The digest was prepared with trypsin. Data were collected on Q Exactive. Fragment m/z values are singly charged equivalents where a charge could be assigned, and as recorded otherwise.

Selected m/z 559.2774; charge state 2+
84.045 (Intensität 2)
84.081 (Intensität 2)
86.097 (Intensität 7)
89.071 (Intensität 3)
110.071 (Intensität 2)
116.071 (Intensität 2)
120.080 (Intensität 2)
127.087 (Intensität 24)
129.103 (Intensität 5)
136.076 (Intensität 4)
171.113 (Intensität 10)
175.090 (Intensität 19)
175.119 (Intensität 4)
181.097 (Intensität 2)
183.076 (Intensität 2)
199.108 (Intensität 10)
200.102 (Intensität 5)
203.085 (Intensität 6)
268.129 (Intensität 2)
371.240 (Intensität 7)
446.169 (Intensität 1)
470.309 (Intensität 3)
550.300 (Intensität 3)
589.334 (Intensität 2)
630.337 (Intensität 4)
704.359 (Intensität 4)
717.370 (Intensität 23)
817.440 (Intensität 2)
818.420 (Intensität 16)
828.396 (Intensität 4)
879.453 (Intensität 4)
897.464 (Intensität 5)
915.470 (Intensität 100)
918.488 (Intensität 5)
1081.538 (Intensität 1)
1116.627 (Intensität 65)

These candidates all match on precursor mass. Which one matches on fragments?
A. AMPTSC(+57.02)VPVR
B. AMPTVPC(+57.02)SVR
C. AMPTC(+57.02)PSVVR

A

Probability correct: 99%
Fragment assignments: y1 at 175.119; y3 at 371.240; y4 at 470.309; y5 at 630.337; y6 at 717.370; y7 at 818.420; y8 at 915.470; b2 at 203.085; y8-H2O at 897.464; a2 at 175.090; internal PT-CO at 171.113; internal PT-H2O at 181.097; internal PT at 199.108; internal PTSC(+57.02) at 446.169